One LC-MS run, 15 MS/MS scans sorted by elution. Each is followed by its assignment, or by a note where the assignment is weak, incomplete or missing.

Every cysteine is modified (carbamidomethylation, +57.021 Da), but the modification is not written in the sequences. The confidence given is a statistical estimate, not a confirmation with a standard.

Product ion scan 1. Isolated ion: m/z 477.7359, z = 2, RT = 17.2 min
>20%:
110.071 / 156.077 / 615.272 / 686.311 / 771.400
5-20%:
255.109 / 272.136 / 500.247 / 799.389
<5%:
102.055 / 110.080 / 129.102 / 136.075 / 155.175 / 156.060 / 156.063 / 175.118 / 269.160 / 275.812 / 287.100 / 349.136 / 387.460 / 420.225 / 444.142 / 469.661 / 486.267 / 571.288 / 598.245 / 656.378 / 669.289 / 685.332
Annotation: 156.077 y_1, 110.071 imm. H, 615.272 b_5, 771.400 a_7, 686.311 b_6, 799.389 b_7, 500.247 b_4, 255.109 b_2-17, 272.136 b_2, 269.160 y_2, 102.055 imm. E, 420.225 y_7(2+), 598.245 b_5-17, 669.289 b_6-17
Candidates:
1. DRVEDALH, very high, 99%
PTMs: none; Elemental formula: C39H63N13O15; Calculated mass: 953.4567 Da; Protein: Chaperonin GroEL (groL, A0ABD4KMS5); Order not shown by the fragments: V3-E4

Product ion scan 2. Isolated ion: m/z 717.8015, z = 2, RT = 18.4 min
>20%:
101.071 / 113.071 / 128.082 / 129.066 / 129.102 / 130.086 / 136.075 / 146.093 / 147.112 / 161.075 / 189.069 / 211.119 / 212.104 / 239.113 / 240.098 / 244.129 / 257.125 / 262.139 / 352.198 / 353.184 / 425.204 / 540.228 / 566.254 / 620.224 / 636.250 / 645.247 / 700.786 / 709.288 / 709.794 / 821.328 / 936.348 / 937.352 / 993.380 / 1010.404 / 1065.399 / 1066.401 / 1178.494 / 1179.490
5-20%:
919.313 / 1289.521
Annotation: 147.112 y_1, 129.102 y_1-18, 262.139 y_2, 240.098 b_2-17, 130.086 y_1-17, 136.075 imm. Y, 239.113 b_2-18, 636.250 b_5, 425.204 y_3, 709.794 parent-17(2+) iso1, 257.125 b_2, 993.380 b_9-17, 1178.494 y_10, 101.071 a_1, 709.288 parent-17(2+), 352.198 b_3-18, 1065.399 y_9, 353.184 b_3-17, 1010.404 b_9, 540.228 y_4, 244.129 y_2-18, 936.348 y_8, 1289.521 y_11-17, 919.313 y_8-17
Candidates:
1. QQIEDATSDYDK with a sodium ion in place of a proton (+21.982 Da) (unlocalised), high, 90%

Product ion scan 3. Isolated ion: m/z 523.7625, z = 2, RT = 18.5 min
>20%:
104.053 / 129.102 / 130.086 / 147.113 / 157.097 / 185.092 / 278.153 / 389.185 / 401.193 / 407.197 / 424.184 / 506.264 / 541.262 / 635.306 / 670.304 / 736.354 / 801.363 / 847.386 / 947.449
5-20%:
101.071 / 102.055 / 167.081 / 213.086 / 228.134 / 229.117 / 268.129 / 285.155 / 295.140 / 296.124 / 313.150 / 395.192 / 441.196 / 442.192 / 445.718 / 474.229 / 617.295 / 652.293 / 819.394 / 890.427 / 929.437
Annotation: 129.102 a_2, 947.449 y_9, 278.153 y_2, 147.113 y_1, 157.097 b_2, 506.264 y_4, 130.086 y_1-17, 389.185 y_3-18, 635.306 y_5, 541.262 b_6, 407.197 y_3, 104.053 imm. M, 185.092 internal T(-18.01)T, 736.354 y_6, 401.193 y_7-18(2+), 474.229 y_9(2+), 445.718 y_8(2+), 890.427 y_8, 102.055 imm. E, 229.117 internal EV, 929.437 y_9-18, 617.295 y_5-18, 228.134 b_3, 167.081 internal T(-18.01)T-18, 313.150 internal GAT(-18.01)T, 819.394 y_7
Candidates:
1. VGAT(-18.01)TEVEMK, high, 90%
PTMs: dehydration on T4; Elemental formula: C44H75N11O16S; Calculated mass: 1045.5114 Da; Protein: Chaperonin GroEL (groL, A0ABD4KMS5); Order not shown by the fragments: none

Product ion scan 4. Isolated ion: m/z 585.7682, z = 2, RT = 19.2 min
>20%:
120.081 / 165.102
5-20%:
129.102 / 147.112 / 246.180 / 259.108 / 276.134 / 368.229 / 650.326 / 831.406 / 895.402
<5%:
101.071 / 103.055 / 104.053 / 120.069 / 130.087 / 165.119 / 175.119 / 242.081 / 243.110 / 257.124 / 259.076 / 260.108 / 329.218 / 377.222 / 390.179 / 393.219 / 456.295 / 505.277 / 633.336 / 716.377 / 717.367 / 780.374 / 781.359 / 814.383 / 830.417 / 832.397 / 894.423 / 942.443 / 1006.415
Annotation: 120.081 imm. F, 276.134 b_2, 831.406 y_8-64, 147.112 y_1, 895.402 y_8, 259.108 b_2-17, 650.326 y_6, 129.102 y_1-18, 246.180 y_2, 101.071 imm. Q, 130.087 y_1-17, 781.359 y_7, 390.179 b_3, 1006.415 b_9-18, 393.219 y_3, 104.053 imm. M, 329.218 y_3-64, 260.108 internal MGA, 243.110 internal QN
Candidates:
1. FQNMGAQ(+0.98)M(+15.99)VK, moderate, 75%
2. FQNM(+15.99)GAQ(+0.98)MVK, very low, 15%
Protein: Chaperonin GroEL (groL, A0ABD4KMS5)

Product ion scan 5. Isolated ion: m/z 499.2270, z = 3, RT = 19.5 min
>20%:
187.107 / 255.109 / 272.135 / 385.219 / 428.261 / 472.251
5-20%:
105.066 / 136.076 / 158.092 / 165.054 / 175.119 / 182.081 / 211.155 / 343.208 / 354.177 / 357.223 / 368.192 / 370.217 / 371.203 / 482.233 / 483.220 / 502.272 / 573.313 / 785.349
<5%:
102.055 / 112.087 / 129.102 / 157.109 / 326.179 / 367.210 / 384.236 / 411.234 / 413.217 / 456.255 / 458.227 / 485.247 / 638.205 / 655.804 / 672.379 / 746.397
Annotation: 573.313 y_5, 371.203 y_3-17, 175.119 y_1, 158.092 a_2, 502.272 y_4, 672.379 y_6, 102.055 imm. E, 112.087 imm. R-17, 485.247 y_4-17, 655.804 y_12(2+), 157.109 y_1-18, 638.205 b_6
Candidates:
1. NAGEEDSVVANNVR, carrying a sodium ion in place of a proton (+21.982 Da) at an undetermined site, low, 40%

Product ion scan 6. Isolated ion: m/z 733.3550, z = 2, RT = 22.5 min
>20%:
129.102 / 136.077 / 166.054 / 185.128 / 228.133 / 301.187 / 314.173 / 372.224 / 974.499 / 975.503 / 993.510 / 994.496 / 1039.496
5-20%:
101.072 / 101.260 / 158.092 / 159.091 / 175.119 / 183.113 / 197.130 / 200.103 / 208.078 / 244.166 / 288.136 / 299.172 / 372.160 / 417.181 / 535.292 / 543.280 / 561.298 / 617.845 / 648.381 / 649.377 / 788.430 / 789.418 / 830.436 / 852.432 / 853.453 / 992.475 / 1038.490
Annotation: 129.102 y_1-18, 228.133 b_2, 975.503 y_10-64 iso1, 372.224 y_4, 301.187 y_3, 974.499 y_10-64, 136.077 imm. Y, 299.172 b_3, 788.430 y_8-64, 1038.490 y_10, 852.432 y_8, 244.166 y_2, 648.381 y_6
Candidates:
1. INAQ(+0.98)GEGM(+15.99)YLAGPK, moderate, 70%
2. INAQGEGM(+15.99)YLAGPK via the M+1 peak, very low, 20%
Protein: DNA-directed RNA polymerase subunit beta' (rpoC, A0A191W0Z3)

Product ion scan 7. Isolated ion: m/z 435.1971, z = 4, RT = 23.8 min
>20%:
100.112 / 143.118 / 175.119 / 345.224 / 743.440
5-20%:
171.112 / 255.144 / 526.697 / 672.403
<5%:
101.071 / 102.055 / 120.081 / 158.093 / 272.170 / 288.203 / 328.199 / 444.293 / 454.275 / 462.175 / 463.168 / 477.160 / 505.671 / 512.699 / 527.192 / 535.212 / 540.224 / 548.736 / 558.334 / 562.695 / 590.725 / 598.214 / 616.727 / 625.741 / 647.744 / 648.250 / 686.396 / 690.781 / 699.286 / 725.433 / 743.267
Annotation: 143.118 a_2, 345.224 y_3, 175.119 y_1, 171.112 b_2, 444.293 y_4, 158.093 y_1-17, 558.334 y_5, 102.055 imm. E, 288.203 y_2, 540.224 y_9-17(2+), 101.071 imm. Q, 328.199 y_3-17, 699.286 y_12(2+), 686.396 y_6, 548.736 y_9(2+)
Candidates:
1. VAGLEGDNEEQNVGIR with a calcium ion in place of two protons (+37.947 Da) (unlocalised), high, 90%
Protein: Chaperonin GroEL (groL, A0ABD4KMS5)

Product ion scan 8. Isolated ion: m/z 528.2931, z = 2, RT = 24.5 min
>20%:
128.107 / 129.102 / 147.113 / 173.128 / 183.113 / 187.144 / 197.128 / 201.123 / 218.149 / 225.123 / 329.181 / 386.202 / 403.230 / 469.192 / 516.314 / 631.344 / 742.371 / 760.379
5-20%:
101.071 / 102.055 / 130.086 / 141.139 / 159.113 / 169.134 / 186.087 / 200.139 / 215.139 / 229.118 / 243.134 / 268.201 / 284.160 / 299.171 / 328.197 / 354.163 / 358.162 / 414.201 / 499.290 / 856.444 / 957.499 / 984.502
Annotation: 403.230 y_4, 129.102 y_1-18, 742.371 y_7, 516.314 y_5, 218.149 y_2, 631.344 y_6, 183.113 b_2-18, 147.113 y_1, 201.123 b_2, 173.128 a_2, 329.181 y_3-17, 386.202 y_4-17, 101.071 imm. Q, 130.086 y_1-17, 499.290 y_5-17, 328.197 y_3-18, 299.171 internal LGQ, 200.139 y_2-18, 414.201 internal DLGQ
Candidates:
1. VTLE(-18.01)DLGQAK, low, 45%
2. VT(-18.01)LEDLGQAK, very low, 35%

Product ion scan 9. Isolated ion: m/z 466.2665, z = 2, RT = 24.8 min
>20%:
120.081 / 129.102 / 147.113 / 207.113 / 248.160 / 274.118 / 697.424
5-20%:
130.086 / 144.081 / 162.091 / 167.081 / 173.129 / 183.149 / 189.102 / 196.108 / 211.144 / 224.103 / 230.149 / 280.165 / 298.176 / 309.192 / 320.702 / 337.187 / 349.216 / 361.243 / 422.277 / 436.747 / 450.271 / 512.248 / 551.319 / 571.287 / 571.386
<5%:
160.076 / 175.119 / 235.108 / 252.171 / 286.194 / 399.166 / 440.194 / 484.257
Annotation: 207.113 a_2, 120.081 imm. F, 697.424 y_7, 129.102 y_1-18, 274.118 b_3-18, 147.113 y_1, 248.160 y_2, 130.086 y_1-17, 224.103 internal GS(-18.01)P, 361.243 y_3, 337.187 internal GS(-18.01)PI, 280.165 internal S(-18.01)PI, 211.144 internal PI, 167.081 internal S(-18.01)P, 183.149 internal PI-28, 349.216 y_7(2+), 571.287 b_6, 320.702 y_6(2+), 230.149 y_2-18, 571.386 y_5, 440.194 b_5-18, 235.108 b_2, 286.194 y_5(2+)
Candidates:
1. SFGS(-18.01)PIITK, high, 85%
PTMs: dehydration on S4; Elemental formula: C44H70N10O12; Calculated mass: 930.5175 Da; Protein: Chaperonin GroEL (groL, A0ABD4KMS5); Order not shown by the fragments: S1-F2, P5-I6

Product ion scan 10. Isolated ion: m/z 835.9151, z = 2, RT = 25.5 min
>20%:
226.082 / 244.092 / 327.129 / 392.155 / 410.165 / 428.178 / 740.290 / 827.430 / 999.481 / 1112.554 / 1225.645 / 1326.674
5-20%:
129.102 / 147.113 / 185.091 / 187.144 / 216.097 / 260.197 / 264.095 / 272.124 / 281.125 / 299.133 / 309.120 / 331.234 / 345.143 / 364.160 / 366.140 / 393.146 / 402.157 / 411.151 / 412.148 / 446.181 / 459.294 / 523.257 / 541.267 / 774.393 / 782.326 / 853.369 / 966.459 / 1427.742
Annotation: 1112.554 y_11, 999.481 y_10, 428.178 b_4-18, 827.430 y_8-18, 244.092 b_2, 226.082 b_2-18, 1326.674 y_13, 327.129 b_3-18, 1225.645 y_12, 459.294 y_4, 147.113 y_1, 331.234 y_3, 345.143 b_3, 774.393 y_7, 260.197 y_2, 1427.742 y_14, 129.102 y_1-18, 541.267 b_5-18, 446.181 b_4, 216.097 a_2
Candidates:
1. ENTTIID(-18.01)GAGEEQAIK, low, 45%
2. ENTTIIDGAGE(-18.01)EQAIK, very low, 20%
3. ENTTIIDGAGEE(-18.01)QAIK, very low, 20%

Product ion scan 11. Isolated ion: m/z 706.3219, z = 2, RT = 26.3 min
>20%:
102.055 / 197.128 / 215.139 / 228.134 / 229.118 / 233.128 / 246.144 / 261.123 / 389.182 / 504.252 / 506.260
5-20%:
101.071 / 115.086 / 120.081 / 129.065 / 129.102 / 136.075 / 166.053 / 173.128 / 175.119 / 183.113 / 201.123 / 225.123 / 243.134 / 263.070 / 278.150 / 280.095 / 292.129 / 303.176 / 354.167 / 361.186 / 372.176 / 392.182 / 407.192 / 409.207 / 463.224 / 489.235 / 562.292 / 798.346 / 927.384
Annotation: 215.139 a_2, 102.055 a_1, 243.134 b_2, 225.123 b_2-18, 120.081 imm. F, 101.071 imm. Q, 354.167 b_3-18, 280.095 y_2, 372.176 b_3, 166.053 y_1, 798.346 y_6, 927.384 y_7, 263.070 y_2-17
Candidates:
1. EIELEDKFQNM(+15.99), moderate, 80%

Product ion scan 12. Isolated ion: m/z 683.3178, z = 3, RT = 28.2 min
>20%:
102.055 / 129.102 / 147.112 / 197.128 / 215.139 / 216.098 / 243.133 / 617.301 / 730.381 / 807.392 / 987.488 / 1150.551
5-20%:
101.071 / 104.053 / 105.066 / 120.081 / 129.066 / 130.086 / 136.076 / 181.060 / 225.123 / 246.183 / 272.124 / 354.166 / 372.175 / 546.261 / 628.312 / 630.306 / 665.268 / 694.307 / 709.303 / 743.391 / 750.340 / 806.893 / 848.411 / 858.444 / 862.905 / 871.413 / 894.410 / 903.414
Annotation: 215.139 a_2, 102.055 a_1, 129.102 y_1-18, 147.112 y_1, 243.133 b_2, 130.086 y_1-17, 120.081 imm. F, 225.123 b_2-18, 129.066 internal GA, 101.071 imm. Q, 354.166 b_3-18, 871.413 y_15-64(2+), 246.183 y_2, 894.410 y_8, 104.053 imm. M, 372.175 b_3, 903.414 y_15(2+)
Candidates:
1. EIELEDKFQNM(+15.99)GAQMVK with a sodium ion in place of a proton (+21.982 Da) (unlocalised), very low, 30%
2. EIELEDKFQNMGAQM(+15.99)VK with a sodium ion in place of a proton (+21.982 Da) (unlocalised), very low, 5%

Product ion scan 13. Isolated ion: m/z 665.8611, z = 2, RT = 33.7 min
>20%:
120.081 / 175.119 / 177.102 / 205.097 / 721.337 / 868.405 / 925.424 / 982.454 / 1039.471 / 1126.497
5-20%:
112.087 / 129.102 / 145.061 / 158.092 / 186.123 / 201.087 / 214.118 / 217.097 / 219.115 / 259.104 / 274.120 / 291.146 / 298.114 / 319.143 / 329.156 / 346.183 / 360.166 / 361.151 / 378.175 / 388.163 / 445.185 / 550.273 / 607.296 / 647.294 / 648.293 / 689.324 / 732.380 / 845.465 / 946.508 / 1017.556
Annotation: 175.119 y_1, 946.508 y_8, 158.092 y_1-17, 1017.556 y_9, 845.465 y_7, 732.380 y_6, 201.087 b_2, 112.087 imm. R-17
Candidates:
1. EALATLVVNNMR, high, 90%
PTMs: none; Elemental formula: C56H99N17O18S; Calculated mass: 1329.7075 Da; Order not shown by the fragments: E1-A2, V7-M11

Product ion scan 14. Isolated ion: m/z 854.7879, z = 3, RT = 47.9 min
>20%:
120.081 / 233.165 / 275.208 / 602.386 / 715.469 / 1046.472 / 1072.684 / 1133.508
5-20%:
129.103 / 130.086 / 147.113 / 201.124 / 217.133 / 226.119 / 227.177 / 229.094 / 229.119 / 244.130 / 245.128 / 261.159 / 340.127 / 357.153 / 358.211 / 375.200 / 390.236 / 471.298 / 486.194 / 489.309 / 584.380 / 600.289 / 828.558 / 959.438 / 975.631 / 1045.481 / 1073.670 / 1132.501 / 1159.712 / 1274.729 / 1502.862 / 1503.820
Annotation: 120.081 imm. F, 233.165 a_2, 1072.684 y_9, 715.469 y_6, 602.386 y_5, 275.208 y_2, 1274.729 y_11, 201.124 internal DL-28, 1159.712 y_10, 828.558 y_7, 129.103 y_1-18, 245.128 internal PF, 975.631 y_8, 217.133 internal PF-28, 390.236 y_3, 147.113 y_1, 261.159 b_2, 358.211 internal PFI, 1502.862 y_13, 489.309 y_4, 584.380 y_5-18, 244.130 internal DK, 486.194 internal NNQE, 229.119 internal DL, 229.094 internal NN, 600.289 b_5-17, 227.177 internal IL, 375.200 b_3, 357.153 internal NNQ, 471.298 y_4-18, 130.086 y_1-17
Candidates:
1. FINNQEAGSVDLDSPFILLVDKK, very high, 99%
PTMs: none; Elemental formula: C116H184N28O37; Calculated mass: 2561.3377 Da; Order not shown by the fragments: F1-I2, N4-V10, D11-L12

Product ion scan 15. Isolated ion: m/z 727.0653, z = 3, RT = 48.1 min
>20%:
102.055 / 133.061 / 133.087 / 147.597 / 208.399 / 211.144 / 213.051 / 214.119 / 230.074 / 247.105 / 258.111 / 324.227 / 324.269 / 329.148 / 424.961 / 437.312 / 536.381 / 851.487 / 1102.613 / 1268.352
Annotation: 851.487 b_8, 247.105 y_2, 324.227 b_3, 102.055 imm. E, 133.061 y_1, 211.144 b_2, 437.312 b_4, 536.381 b_5, 230.074 y_2-17, 258.111 internal GEA, 214.119 internal VN, 329.148 y_3-17
Candidates:
1. PLLIVAEDVEGEALATLVVNN, high, 90%
PTMs: none; Elemental formula: C97H163N23O33; Calculated mass: 2178.1784 Da; Order not shown by the fragments: P1-L2, A6-D8, V9-V19

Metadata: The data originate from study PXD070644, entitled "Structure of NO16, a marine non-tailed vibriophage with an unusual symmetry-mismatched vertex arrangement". Species in the dataset: Vibrio anguillarum and Elsinorevirus NO16. The study solves the cryo-EM structure of the non-tailed marine vibriophage NO16 and uses proteomics to identify the proteins in the virion. One run is the whole purified virion preparation. The other is a 60 kDa SDS-PAGE band excised to identify contaminants of the purification. Purified virions were digested with trypsin on S-Trap; a 60 kDa gel band was digested in-gel with trypsin. NanoLC on a C18 column, 47 min gradient, Orbitrap Exploris 240, DDA top 20, HCD, positive mode. Sample conditions: material: SDS-PAGE gel band (60 kDa) of purified phage preparation; extract: in-gel trypsin digestion. Proteolytic enzyme: trypsin. Acquisition: HCD on Orbitrap Exploris 240.